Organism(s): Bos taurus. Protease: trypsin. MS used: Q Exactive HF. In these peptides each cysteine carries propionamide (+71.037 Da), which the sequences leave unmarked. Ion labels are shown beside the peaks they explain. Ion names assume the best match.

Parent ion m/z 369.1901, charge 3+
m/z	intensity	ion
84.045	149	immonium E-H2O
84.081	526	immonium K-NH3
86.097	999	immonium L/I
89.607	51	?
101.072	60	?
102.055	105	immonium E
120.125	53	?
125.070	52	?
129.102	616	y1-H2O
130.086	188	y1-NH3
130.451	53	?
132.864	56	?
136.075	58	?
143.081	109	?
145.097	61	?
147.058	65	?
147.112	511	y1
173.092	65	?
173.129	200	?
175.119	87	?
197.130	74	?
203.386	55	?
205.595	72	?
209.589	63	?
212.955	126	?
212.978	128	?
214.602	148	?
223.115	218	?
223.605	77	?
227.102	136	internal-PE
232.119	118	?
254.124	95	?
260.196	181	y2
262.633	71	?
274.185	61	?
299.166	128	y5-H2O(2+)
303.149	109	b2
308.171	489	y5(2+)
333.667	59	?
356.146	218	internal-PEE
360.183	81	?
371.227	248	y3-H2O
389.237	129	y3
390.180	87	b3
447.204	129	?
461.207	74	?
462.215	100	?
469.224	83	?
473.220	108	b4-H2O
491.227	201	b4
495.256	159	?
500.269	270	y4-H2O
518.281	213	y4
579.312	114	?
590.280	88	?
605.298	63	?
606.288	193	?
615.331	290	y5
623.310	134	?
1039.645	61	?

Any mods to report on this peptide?
No, there is none to report.

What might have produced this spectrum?
KCSTPEEIK
Estimated confidence: 99%

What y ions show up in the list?
y1, y2, y3, y4 and y5.

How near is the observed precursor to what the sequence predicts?
0.0 ppm, based on a calculated m/z of 369.1901.